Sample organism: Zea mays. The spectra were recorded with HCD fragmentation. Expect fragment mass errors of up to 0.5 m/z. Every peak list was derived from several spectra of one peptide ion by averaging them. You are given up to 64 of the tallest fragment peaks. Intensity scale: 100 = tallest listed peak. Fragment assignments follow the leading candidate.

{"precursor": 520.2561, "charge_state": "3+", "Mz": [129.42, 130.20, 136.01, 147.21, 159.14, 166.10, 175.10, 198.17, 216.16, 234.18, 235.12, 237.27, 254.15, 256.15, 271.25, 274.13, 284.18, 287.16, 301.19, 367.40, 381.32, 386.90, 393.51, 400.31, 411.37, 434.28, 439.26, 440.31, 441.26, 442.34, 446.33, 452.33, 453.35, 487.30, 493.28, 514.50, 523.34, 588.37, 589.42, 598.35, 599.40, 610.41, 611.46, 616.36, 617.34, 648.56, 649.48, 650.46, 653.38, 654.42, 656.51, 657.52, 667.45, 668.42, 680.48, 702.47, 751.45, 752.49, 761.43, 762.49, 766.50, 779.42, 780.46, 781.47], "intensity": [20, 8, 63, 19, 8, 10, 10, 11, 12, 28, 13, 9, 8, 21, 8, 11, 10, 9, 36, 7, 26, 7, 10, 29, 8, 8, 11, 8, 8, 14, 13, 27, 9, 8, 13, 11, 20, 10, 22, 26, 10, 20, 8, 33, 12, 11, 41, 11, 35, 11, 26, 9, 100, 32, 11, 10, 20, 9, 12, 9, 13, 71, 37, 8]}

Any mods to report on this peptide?
None to report.

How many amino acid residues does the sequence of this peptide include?
14 amino acid residues.

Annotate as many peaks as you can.
y1 +K (147.21) | y2 +S (234.18) | y3 +F (381.32) | y4 +A (452.33) | y5 +A (523.34) | y6 +S (610.41) | y7 +G (667.45) | b2 +YH (301.19) | b3 +V (400.31) | b4 +S (487.30) | b5 +E (616.36) | b6 +Y (779.42) | y4-H2O (434.28) | b5-H2O (598.35) | b6-H2O (761.43) | a5 (588.37) | a6 (751.45) | precursor-H2O³⁺ (514.50) | imm Y (136.01) | y4+i (453.35) | b5-H2O+i (599.40) | y6+i (611.46) | b5+i (617.34) | y7+i (668.42)

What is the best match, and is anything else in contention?
YHVSEYLGSAAFSK
Posterior probability: 0.99

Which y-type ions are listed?
y1, y2, y3, y4, y5, y6 and y7.

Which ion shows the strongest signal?
That peak, m/z 667.45, is y7: the last 7 residues (GSAAFSK), charge 1+.

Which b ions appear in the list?
b2, b3, b4, b5 and b6.